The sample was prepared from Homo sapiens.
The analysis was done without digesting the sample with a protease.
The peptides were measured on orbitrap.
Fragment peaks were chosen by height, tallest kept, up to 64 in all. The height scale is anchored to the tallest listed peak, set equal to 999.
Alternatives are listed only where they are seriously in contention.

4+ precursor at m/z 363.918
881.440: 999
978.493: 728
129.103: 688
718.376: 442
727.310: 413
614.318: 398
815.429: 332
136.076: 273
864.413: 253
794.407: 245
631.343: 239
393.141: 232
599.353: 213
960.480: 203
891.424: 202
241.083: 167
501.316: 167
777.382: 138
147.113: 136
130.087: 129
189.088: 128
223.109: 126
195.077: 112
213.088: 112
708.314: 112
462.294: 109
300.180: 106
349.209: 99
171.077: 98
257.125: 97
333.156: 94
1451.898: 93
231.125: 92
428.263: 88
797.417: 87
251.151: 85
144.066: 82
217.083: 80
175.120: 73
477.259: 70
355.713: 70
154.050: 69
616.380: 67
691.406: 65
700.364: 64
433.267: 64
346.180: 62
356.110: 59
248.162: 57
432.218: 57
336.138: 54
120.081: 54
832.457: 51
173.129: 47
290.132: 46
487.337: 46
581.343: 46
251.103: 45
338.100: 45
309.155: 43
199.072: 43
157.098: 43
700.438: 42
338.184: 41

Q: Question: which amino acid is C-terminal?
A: That is tyrosine (Y).

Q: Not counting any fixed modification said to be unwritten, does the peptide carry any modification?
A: No, none.

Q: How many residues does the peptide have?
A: Length: 11 residues.

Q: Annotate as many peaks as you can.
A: 338.184 [y2] | 631.343 [y4] | 794.407 [y5] | 881.440 [y6] | 978.493 [y7] | 477.259 [y3-NH3] | 614.318 [y4-NH3] | 777.382 [y5-NH3] | 864.413 [y6-NH3] | 432.218 [y6-H2O(2+)] | 960.480 [y7-H2O] | 241.083 [b2-H2O] | 356.110 [b3-H2O] | 797.417 [int(PSYHRR)] | 136.076 [imm. Y]

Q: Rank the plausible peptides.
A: EEDTPSYHRRY [almost certain, 99%]

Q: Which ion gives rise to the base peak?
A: The ion y6 accounts for m/z 881.440: the last 6 residues (SYHRRY), charge 1+.

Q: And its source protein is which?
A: Protein EFR3 homolog A (EFR3A, Q14156), residues 130 to 140.